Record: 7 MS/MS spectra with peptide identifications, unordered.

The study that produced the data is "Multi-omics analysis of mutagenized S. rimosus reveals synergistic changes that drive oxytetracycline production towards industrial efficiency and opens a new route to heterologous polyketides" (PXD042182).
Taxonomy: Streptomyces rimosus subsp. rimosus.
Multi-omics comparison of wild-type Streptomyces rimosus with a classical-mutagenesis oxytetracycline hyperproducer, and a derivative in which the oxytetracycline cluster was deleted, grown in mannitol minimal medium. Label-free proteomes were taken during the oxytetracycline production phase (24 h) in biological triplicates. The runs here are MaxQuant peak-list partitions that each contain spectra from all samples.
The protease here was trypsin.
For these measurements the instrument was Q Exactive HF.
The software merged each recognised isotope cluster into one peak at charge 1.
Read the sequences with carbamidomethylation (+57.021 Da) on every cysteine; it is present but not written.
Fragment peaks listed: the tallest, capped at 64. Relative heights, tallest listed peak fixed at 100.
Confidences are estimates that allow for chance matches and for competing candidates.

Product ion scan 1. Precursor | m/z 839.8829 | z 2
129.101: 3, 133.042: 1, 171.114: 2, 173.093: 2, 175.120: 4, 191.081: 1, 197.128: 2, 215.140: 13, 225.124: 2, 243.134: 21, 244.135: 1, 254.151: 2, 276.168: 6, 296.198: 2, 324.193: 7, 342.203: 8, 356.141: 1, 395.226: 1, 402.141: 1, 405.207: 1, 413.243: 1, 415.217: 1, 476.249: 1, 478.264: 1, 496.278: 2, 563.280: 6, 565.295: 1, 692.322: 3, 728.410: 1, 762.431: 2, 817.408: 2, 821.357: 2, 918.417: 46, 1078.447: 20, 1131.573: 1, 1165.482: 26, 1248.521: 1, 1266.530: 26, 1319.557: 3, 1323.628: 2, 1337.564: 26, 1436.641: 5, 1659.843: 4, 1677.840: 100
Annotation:
175.120 → y_1
276.168 → y_2
405.207 → y_3
476.249 → y_4
563.280 → y_5
692.322 → y_6
821.357 → y_7
918.417 → y_8
1078.447 → y_9
1165.482 → y_10
1266.530 → y_11
1337.564 → y_12
1436.641 → y_13
243.134 → b_2
342.203 → b_3
413.243 → b_4
1248.521 → y_11-18
1319.557 → y_12-18
225.124 → b_2-18
324.193 → b_3-18
395.226 → b_4-18
496.278 → b_5-18
215.140 → a_2
171.114 → internal-VA
173.093 → internal-AT
133.042 → immonium C(cam)
Leading candidate: ELVATSCPEESAETR
Certainty: very strong, 99%
Molecular formula: C67H111N19O29S
Matched intensity: 65%

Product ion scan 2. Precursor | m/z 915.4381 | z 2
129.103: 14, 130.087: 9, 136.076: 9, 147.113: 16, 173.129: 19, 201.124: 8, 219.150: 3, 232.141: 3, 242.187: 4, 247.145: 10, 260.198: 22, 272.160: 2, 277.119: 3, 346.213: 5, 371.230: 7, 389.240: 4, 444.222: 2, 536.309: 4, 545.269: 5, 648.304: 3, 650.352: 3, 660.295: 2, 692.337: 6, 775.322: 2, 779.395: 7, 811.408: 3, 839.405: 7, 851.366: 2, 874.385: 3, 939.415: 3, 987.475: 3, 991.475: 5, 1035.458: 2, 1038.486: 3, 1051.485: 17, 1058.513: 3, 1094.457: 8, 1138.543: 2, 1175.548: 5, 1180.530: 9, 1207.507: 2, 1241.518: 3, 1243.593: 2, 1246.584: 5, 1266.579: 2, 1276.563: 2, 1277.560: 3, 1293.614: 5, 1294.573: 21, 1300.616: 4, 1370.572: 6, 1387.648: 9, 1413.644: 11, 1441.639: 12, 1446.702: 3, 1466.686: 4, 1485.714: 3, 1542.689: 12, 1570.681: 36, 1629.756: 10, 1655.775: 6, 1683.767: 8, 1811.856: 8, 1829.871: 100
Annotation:
147.113 → y_1
260.198 → y_2
389.240 → y_3
536.309 → y_4
650.352 → y_5
779.395 → y_6
991.475 → y_8
1138.543 → y_9
1466.686 → y_12
1629.756 → y_13
201.124 → b_2
692.337 → b_6
839.405 → b_7
1051.485 → b_9
1180.530 → b_10
1294.573 → b_11
1441.639 → b_12
1570.681 → b_13
1683.767 → b_14
129.103 → y_1-18
130.087 → y_1-17
242.187 → y_2-18
371.230 → y_3-18
1276.563 → b_11-18
173.129 → a_2
811.408 → a_7
1266.579 → a_11
1413.644 → a_12
1542.689 → a_13
1655.775 → a_14
1829.871 → p
277.119 → internal-FE
136.076 → immonium Y
1277.560 → b_11-18 isotope
Leading candidate: SIYGDRFPDENFELK
Certainty: very strong, 99%
Molecular formula: C83H120N20O27
Matched intensity: 77%

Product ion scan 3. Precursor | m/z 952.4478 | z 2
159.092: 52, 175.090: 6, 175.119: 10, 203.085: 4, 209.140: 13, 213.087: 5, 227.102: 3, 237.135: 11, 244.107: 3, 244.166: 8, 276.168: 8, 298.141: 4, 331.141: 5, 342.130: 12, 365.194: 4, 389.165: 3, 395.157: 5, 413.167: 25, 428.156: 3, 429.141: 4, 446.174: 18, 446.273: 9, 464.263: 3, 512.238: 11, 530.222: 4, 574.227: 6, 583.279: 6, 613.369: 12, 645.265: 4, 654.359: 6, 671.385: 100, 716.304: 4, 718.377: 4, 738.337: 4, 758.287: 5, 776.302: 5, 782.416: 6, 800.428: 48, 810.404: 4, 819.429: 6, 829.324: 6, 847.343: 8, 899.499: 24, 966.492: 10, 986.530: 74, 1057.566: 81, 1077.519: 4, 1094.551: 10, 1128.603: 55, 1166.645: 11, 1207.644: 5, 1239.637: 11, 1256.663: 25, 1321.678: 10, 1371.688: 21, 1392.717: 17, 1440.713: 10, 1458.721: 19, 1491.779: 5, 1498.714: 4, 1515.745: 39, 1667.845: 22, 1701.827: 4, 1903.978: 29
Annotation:
175.119 → y_1
276.168 → y_2
446.273 → y_4
671.385 → y_6
800.428 → y_7
899.499 → y_8
986.530 → y_9
1057.566 → y_10
1128.603 → y_11
1256.663 → y_12
1371.688 → y_13
1458.721 → y_14
1515.745 → y_15
1701.827 → y_16
203.085 → b_2
389.165 → b_3
776.302 → b_7
847.343 → b_8
654.359 → y_6-17
782.416 → y_7-18
1239.637 → y_12-17
1440.713 → y_14-18
1498.714 → y_15-17
758.287 → b_7-18
829.324 → b_8-18
175.090 → a_2
227.102 → internal-EP
244.107 → internal-WG
331.141 → internal-WGS
159.092 → immonium W
Leading candidate: AMWGSDQAASVEPQGLTR
Certainty: very strong, 99%
Molecular formula: C80H126N24O28S
Matched intensity: 68%

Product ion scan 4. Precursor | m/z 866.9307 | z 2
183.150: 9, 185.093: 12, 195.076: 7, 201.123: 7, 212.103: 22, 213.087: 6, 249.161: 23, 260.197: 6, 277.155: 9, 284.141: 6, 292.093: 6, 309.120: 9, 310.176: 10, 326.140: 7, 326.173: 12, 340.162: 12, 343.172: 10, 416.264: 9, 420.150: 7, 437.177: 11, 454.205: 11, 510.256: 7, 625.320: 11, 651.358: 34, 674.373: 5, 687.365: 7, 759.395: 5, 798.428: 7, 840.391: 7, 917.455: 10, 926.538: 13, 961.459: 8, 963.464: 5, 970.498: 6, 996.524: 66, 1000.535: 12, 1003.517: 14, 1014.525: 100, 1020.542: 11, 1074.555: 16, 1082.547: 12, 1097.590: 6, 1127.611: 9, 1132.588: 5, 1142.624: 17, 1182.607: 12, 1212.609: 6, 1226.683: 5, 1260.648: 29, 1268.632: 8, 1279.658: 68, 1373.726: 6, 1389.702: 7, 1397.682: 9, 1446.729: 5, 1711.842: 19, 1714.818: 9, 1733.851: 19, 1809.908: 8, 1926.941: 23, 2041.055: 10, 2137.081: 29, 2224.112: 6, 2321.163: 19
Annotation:
310.176 → y_2
651.358 → y_5
798.428 → y_6
996.524 → y_8
1182.607 → y_9
1279.658 → y_10
212.103 → b_2
326.140 → b_3
454.205 → b_4
1389.702 → y_11-18
195.076 → b_2-17
309.120 → b_3-17
437.177 → b_4-17
340.162 → internal-PNQ
Leading candidate: NPNQPWPTFPMLYK
Certainty: very strong, 99%
Molecular formula: C83H117N19O20S
Matched intensity: 31%

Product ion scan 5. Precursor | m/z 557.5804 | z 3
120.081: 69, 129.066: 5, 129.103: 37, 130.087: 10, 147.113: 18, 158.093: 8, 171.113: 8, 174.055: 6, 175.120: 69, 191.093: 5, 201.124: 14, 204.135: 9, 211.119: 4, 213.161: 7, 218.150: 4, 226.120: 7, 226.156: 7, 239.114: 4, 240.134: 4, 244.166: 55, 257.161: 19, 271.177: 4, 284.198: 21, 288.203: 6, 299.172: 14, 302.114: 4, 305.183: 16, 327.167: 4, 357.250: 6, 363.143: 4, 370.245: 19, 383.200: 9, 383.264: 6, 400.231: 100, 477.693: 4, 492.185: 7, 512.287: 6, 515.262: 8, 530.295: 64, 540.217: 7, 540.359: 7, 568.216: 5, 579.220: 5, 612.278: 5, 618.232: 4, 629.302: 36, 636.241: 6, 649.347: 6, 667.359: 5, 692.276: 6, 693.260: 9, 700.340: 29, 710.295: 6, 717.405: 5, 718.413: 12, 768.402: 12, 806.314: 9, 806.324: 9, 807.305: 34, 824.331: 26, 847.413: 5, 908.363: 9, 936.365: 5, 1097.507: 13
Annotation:
175.120 → y_1
400.231 → y_3
515.262 → y_4
629.302 → y_5
700.340 → y_6
847.413 → y_7
824.331 → b_9
612.278 → y_5-17
363.143 → b_4-17
492.185 → b_5-17
579.220 → b_6-17
636.241 → b_7-17
692.276 → b_8-18
693.260 → b_8-17
806.314 → b_9-18
807.305 → b_9-17
477.693 → b_10-17^2+
158.093 → a_2
226.120 → internal-PQ
120.081 → immonium F
Leading candidate: QGGHESGGNFANDPQR
Certainty: strong, 90%
Molecular formula: C67H99N25O26
Matched intensity: 47%

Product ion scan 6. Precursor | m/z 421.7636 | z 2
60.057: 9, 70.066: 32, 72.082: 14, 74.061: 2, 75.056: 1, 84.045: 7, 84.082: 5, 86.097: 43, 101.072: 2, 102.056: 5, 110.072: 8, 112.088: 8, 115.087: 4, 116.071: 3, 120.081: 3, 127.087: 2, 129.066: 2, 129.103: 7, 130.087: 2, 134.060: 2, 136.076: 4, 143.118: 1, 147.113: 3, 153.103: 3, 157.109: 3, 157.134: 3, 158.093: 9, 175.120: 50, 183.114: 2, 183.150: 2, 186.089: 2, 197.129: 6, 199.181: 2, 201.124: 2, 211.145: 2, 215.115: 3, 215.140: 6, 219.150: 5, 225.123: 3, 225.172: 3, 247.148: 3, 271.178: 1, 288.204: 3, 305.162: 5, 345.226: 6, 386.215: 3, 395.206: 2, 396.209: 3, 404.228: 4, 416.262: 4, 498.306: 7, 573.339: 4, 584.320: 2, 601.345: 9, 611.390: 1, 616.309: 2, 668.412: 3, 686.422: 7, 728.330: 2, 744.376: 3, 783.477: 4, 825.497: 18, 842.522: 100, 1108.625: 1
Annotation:
175.120 → y_1
345.226 → y_3
573.339 → y_5
686.422 → y_6
498.306 → b_4
611.390 → b_5
668.412 → b_6
157.109 → y_1-18
158.093 → y_1-17
215.115 → y_2-17
842.522 → p
72.082 → immonium V
84.045 → immonium E-18
86.097 → immonium L/I
102.056 → immonium E
112.088 → immonium R-17
Leading candidate: RLVELGR
Certainty: strong, 95%
Molecular formula: C36H67N13O10
Matched intensity: 57%

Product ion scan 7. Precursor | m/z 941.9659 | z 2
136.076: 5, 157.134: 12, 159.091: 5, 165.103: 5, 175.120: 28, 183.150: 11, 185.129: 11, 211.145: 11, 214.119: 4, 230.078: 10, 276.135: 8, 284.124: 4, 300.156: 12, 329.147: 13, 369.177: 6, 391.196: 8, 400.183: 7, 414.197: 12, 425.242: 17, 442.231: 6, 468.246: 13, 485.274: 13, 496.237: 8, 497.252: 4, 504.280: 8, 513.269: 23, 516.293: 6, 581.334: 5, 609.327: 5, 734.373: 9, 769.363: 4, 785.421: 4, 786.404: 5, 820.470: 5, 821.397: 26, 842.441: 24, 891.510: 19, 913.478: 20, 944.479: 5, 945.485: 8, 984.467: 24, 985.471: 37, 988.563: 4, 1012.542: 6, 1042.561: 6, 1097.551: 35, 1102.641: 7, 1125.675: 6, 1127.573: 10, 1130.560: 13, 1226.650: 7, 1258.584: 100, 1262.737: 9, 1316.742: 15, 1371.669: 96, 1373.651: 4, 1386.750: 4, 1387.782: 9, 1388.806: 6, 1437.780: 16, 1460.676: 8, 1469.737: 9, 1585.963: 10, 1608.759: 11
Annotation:
175.120 → y_1
391.196 → y_3
504.280 → y_4
734.373 → y_6
821.397 → y_7
984.467 → y_8
1097.551 → y_9
1469.737 → y_12
185.129 → b_2
300.156 → b_3
414.197 → b_4
513.269 → b_5
496.237 → b_5-17
609.327 → b_6-17
769.363 → b_7-17
157.134 → a_2
485.274 → a_5
329.147 → internal-DNV
442.231 → internal-LDNV
136.076 → immonium Y
Leading candidate: ALDNVLCIYSTEITDR
Certainty: very strong, 99%
Molecular formula: C80H131N21O29S
Matched intensity: 32%